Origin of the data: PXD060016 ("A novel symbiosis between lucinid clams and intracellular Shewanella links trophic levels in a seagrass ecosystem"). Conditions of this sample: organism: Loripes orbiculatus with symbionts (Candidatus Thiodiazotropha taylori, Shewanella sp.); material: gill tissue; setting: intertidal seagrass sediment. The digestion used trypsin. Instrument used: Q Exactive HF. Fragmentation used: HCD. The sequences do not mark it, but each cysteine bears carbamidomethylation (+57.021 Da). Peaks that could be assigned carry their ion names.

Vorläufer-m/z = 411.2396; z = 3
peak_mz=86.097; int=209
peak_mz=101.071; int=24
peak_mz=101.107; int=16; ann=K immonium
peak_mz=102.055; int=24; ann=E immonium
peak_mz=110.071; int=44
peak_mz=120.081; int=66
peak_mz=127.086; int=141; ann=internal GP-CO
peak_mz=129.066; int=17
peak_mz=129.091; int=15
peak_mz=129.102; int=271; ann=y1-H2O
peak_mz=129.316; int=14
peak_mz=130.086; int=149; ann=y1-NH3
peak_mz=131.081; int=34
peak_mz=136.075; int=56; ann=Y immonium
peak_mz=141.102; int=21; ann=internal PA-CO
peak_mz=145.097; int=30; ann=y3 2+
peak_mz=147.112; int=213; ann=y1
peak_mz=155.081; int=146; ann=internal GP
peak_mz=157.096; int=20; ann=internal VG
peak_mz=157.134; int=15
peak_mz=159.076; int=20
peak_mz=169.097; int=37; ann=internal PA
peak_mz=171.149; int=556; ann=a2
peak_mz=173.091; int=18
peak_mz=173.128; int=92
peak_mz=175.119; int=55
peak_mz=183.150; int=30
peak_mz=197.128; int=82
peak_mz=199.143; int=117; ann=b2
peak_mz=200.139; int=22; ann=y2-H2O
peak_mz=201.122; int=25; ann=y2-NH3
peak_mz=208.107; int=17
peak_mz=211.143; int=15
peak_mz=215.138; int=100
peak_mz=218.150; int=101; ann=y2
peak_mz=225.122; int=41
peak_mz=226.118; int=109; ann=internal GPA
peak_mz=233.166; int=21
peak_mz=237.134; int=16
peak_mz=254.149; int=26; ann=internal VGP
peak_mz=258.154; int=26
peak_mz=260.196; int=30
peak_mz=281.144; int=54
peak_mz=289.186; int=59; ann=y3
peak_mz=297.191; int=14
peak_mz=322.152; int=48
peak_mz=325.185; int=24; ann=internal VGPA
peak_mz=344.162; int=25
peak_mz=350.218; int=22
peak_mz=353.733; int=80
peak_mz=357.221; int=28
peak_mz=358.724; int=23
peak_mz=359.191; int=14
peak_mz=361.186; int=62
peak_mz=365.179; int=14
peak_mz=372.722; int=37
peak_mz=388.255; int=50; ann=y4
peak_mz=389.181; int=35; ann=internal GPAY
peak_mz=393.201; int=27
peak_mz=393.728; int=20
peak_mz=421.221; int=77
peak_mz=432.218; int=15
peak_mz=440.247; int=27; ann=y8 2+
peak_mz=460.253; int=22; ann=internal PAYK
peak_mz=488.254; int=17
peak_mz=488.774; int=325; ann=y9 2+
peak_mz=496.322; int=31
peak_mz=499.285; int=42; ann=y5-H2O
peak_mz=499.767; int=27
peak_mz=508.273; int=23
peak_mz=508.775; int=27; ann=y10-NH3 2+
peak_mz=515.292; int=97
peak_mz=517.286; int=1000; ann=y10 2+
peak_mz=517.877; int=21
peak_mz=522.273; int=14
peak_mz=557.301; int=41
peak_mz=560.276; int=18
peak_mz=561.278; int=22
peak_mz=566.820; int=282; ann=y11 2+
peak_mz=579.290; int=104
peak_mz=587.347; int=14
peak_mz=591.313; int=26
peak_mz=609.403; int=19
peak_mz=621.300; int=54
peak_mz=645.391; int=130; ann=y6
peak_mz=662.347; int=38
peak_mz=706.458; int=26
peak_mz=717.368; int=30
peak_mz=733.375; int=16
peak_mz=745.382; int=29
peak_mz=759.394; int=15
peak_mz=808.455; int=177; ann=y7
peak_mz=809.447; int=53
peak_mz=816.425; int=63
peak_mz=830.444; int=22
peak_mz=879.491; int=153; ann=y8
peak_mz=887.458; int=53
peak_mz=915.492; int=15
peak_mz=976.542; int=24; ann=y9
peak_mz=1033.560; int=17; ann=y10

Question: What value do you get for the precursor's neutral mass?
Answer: 1230.697 Da, which is the difference m/z − 1.00728 multiplied by 3.

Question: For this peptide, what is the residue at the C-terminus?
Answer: Residue: lysine (K).

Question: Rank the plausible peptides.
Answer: VVGPAYKEVAAK
Chance of being right: 0.99

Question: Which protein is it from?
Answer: Cytochrome c-551 (JAZ07_11615, A0A9E4KDN5, Candidatus Thiodiazotropha), residues 119 to 130 (shared; other genes: 4).

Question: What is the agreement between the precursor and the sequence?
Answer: Since the calculated m/z is 411.2397, the error works out to -0.2 ppm.